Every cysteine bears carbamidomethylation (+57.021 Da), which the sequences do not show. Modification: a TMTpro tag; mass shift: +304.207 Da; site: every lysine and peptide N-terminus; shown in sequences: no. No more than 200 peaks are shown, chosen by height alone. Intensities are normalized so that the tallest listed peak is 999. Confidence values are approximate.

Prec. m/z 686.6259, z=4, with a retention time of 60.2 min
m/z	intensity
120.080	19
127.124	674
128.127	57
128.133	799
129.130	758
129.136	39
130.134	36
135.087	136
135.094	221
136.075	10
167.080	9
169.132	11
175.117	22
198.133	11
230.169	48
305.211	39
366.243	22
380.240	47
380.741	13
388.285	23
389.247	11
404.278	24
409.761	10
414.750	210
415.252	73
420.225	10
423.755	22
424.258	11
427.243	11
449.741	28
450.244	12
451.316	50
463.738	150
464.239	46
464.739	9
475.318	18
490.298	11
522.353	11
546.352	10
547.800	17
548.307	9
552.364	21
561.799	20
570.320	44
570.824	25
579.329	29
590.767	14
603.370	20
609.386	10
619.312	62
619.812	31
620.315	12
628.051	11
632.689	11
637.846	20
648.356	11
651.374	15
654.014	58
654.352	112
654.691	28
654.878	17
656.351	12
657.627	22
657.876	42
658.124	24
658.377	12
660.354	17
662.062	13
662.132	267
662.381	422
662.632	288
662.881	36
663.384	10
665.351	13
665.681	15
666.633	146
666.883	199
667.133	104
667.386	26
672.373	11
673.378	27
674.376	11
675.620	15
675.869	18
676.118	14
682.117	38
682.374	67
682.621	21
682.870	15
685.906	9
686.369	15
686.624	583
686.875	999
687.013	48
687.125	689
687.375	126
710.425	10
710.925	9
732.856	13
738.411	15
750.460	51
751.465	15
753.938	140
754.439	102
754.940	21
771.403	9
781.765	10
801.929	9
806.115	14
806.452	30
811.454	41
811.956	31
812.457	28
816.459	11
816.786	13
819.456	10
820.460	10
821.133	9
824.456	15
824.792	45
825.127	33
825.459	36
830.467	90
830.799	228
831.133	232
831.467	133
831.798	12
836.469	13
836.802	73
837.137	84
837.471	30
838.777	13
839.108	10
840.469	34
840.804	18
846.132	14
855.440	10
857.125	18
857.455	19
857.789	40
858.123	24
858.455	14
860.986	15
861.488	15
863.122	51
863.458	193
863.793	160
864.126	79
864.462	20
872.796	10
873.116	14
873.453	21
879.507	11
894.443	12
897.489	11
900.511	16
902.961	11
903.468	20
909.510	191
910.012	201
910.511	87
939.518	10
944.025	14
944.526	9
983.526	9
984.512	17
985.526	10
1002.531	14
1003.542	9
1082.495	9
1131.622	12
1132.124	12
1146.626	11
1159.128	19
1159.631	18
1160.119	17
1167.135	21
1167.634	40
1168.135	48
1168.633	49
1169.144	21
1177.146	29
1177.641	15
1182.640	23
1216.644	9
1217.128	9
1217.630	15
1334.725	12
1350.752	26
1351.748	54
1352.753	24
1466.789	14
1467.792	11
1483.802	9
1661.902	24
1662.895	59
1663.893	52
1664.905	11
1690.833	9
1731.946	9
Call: VAQRS(ph)PVDSGTILREPTTK
Reliability: 99%
Runners-up: -
Modifications: phosphorylation on S5 | Theoretical neutral mass: 2742.4926 Da | Intensity explained: 63% | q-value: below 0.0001 | Source protein: Centromere protein F (CENPF, P49454) | Position in protein: 3050-3068 | Measured neutral mass: 2742.474 Da
Fragment annotation: 127.12 (tag reporter), 128.13 (tag reporter), 128.13 (tag reporter), 129.13 (tag reporter), 129.14 (tag reporter), 130.13 (tag reporter), 305.21 (cleaved tag), 380.24 (b(4)^2), 380.74 (b(4)^2 13C), 404.28 (b(1)), 414.75 (b(5)-98^2), 415.25 (b(5)-98^2 13C), 451.32 (y(1)), 463.74 (b(5)^2), 464.24 (b(5)^2 13C), 464.74 (b(5)^2 13C2), 475.32 (b(2)), 552.36 (y(2)), 561.80 (b(7)^2), 570.32 (b(8)-98^2), 570.82 (b(8)-98^2 13C), 603.37 (b(3)), 619.31 (b(8)^2), 619.81 (b(8)^2 13C), 620.32 (b(8)^2 13C2), 662.13 (precursor-98^4), 662.38 (precursor-98^4 13C), 662.63 (precursor-98^4 13C2), 662.88 (precursor-98^4 13C3), 665.35 (b(15)^3), 665.68 (b(15)^3 13C), 682.12 (precursor-18^4), 682.37 (precursor-17^4), 682.62 (precursor-17^4 13C), 682.87 (precursor-17^4 13C2), 686.62 (precursor^4), 686.88 (precursor^4 13C), 687.13 (precursor^4 13C2), 687.38 (precursor^4 13C3), 710.43 (y(10)^2), 710.93 (y(10)^2 13C), 732.86 (b(11)-18^2), 750.46 (y(4)), 751.47 (y(4) 13C), 753.94 (y(11)^2), 754.44 (y(11)^2 13C), 754.94 (y(11)^2 13C2), 811.45 (y(12)^2), 811.96 (y(12)^2 13C), 812.46 (y(12)^2 13C2), 860.99 (y(13)^2), 861.49 (y(13)^2 13C), 879.51 (y(5)), 900.51 (y(14)-18^2), 909.51 (y(14)^2), 910.01 (y(14)^2 13C), 910.51 (y(14)^2 13C2), 944.03 (y(15)-98^2), 944.53 (y(15)-98^2 13C)

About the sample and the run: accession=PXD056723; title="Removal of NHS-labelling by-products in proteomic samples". The study covers Homo sapiens and Bos taurus. Protease for the digest: trypsin. Spectra were acquired by HCD fragmentation; the instrument was Orbitrap Ascend.